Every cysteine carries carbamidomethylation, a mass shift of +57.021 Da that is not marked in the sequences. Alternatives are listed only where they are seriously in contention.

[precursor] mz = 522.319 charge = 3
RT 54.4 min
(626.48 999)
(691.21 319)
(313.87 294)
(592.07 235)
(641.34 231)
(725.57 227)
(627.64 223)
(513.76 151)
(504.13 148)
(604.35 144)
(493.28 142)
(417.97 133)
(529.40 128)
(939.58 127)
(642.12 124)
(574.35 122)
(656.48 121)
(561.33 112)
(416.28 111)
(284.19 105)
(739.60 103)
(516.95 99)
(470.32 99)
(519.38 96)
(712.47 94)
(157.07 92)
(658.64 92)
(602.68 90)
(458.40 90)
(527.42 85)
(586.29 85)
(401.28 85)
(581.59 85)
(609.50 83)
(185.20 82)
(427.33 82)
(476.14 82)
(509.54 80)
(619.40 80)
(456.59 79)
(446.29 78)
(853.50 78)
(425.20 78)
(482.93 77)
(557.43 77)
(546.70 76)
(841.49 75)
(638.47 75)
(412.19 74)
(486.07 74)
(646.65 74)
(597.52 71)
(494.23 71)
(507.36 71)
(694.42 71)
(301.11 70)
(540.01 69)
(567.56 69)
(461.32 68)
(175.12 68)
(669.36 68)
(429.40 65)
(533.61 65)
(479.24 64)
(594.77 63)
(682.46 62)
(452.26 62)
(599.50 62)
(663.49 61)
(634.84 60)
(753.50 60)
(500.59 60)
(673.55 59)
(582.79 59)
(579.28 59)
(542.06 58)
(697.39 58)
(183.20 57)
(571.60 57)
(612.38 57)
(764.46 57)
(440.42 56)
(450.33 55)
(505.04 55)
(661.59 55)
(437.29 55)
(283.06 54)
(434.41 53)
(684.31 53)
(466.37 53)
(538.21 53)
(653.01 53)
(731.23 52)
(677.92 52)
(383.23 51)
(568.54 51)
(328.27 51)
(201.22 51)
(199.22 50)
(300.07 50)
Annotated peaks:
175.12 → y1 +R
416.28 → y3 +IQ
529.40 → y4 +L
626.48 → y5 +P
725.57 → y6 +V
427.33 → y7^2+ +K
527.42 → y9^2+ +LS
592.07 → y10^2+ +E
641.34 → y11^2+ +V
691.21 → y12^2+ +V
739.60 → y13^2+ +P
185.20 → b2 +SP
284.19 → b3 +V
383.23 → b4 +V
712.47 → b7 +ELS
939.58 → b9 +KV
470.32 → b9^2+
157.07 → a2 or y1-H2O
627.64 → y5 M+1
ID: SPVVELSKVPLIQR (high, 99%)
Mods: none | Explained intensity: 36% | Bond coverage: 11 of 13 | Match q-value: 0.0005 | Protein match: G protein-coupled receptor kinase (GRK2, A0A6J0ULQ5) | Residues: 670-683 | Species: Pogona vitticeps | Stretches of unproven order: L6-S7, I12-Q13

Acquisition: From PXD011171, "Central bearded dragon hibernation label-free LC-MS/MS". Sample: Pogona vitticeps. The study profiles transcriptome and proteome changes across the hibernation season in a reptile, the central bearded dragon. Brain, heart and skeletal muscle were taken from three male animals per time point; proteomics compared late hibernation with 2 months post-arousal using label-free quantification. Proteins were cut into peptides with trypsin. Instrument of acquisition: Orbitrap Fusion Lumos. Fragment masses are of low resolution, good to about 0.5 m/z.